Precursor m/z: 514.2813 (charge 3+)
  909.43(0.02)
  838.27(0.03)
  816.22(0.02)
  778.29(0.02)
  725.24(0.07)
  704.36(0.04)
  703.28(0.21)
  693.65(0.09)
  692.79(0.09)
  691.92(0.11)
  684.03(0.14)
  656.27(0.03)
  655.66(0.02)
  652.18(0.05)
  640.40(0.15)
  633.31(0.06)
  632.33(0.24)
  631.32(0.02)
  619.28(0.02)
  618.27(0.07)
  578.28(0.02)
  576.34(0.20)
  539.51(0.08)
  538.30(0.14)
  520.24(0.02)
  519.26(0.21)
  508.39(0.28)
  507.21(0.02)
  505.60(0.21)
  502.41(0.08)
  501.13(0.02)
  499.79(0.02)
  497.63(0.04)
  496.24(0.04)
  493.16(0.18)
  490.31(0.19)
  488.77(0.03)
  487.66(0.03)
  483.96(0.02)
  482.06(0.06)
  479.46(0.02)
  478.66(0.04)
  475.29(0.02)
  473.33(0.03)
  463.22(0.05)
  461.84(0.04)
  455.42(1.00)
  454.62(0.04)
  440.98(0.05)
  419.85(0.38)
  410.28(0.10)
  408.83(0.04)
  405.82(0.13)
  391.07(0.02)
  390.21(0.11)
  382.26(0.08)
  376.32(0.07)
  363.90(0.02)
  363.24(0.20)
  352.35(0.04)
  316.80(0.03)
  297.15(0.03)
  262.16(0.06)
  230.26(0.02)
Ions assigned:
- y2, 262.16
- y3, 390.21
- y4, 519.26
- y5, 632.33
- y6, 703.28
- y6^2+, 352.35
- y7^2+, 408.83
- b5, 725.24
- b5^2+, 363.24
- b6^2+, 419.85
- b7, 909.43
- b7^2+, 455.42
- b9^2+, 576.34
- b10^2+, 640.40
- b11^2+, 684.03
- precursor-H2O^3+, 508.39
- y3 13C, 391.07
- y4 13C, 520.24
- y5 13C, 633.31
- y6 13C, 704.36
Putative peptide: [TMT6plex]-HSAEAIALEQSR (very high, 99%)
Modifications: a TMT 6/10/11-plex tag on the N-terminus | Chemical formula: C62[13C]4H110N19[15N]O22 | Calculated monoisotopic mass: 1539.8208 Da | Share of listed intensity explained: 58% | Taxon: Mus musculus

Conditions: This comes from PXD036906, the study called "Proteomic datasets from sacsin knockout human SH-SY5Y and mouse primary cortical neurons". Sample organism: Mus musculus. The proteins were cleaved with trypsin. Fragmentation by CID. The fragment scans are low resolution (about ±0.5 m/z).